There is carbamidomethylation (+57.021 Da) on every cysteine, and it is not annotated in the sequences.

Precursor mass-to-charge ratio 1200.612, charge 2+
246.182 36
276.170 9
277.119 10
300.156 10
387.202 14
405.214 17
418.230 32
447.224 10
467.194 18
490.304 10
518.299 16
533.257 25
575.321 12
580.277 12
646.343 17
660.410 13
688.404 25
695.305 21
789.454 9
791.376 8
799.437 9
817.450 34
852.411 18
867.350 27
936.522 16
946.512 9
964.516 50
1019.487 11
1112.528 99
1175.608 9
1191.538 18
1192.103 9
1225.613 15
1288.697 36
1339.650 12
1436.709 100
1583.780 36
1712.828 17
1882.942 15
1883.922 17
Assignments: nothing assigned
Best match: no confident match
Neutral mass: 2399.209 Da

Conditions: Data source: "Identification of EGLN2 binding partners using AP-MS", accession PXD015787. Organism of origin: Homo sapiens. Conditions of this sample: material: cell lysate GST pull-down; extract: GST affinity purification, tryptic peptides. Cleavage enzyme: trypsin. MS/MS on Q Exactive, fragmentation by HCD.